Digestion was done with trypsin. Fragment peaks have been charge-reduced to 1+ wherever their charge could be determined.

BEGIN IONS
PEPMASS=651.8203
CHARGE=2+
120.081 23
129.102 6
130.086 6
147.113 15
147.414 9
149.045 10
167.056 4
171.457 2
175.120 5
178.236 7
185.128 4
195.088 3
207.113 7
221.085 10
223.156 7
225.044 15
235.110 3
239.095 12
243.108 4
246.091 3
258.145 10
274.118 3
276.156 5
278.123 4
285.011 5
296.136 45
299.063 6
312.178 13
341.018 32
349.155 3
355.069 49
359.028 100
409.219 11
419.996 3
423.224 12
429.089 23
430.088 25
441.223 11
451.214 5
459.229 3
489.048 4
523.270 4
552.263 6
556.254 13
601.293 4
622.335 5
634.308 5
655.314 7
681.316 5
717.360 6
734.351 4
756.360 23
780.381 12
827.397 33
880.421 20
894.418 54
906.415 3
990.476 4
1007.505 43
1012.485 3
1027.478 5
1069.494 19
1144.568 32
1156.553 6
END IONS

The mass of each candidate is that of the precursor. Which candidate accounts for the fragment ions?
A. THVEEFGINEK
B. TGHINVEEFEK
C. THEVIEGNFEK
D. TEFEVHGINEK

B, that is, TGHINVEEFEK.

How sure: high, 99%
Peak labels: immonium F at 120.081; y1-H2O at 129.102; y1-NH3 at 130.086; y1 at 147.113; y2-H2O at 258.145; y2 at 276.156; b3-H2O at 278.123; b3 at 296.136; b4 at 409.219; y3 at 423.224; b5 at 523.270; y4 at 552.263; y10++ at 601.293; b6 at 622.335; y5 at 681.316; b7-NH3 at 734.351; y6 at 780.381; b8 at 880.421; y7 at 894.418; y8-NH3 at 990.476; y8 at 1007.505; b9 at 1027.478; y9 at 1144.568